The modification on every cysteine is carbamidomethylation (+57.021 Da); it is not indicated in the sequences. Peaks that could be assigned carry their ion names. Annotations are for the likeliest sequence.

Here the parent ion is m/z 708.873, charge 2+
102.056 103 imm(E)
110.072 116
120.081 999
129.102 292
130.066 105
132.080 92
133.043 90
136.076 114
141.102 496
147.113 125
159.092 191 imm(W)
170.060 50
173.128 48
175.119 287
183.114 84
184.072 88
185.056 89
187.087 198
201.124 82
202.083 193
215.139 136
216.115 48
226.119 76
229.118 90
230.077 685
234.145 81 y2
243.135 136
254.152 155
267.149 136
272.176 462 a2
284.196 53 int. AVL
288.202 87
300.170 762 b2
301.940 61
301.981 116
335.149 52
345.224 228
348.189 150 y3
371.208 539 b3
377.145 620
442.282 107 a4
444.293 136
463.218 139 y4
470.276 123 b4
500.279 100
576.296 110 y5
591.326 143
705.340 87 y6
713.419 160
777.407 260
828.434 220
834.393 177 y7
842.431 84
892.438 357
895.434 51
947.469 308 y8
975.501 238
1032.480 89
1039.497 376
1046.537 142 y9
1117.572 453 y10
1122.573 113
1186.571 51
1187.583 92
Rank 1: LWAVLEELDNKS
Confidence in the match: 0.99
Other possibilities: n/a
Modifications: none | Formula: C64H101N15O21 | Share of listed intensity explained: 32% | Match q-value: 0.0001 | Precursor neutral mass: 1415.731 Da | Order not fixed by the main ion series: L1-W2, K11-S12
Probable second peptide in the scan: NDFFDWM[Oxidation]VGIR, charge 2, m/z 708.32; its peaks: y1 175.119, b2 230.077, y2 288.202, y3 345.224, b3 377.145, y4 444.293, y5 591.326, y6 777.407, y7 892.438, y8 1039.497, y9 1186.571

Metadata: This one is from Arabidopsis thaliana. Experimental condition: strain: Columbia-0; genotype: wild type. Protease for the digest: trypsin. Acquired on Q Exactive HF with HCD.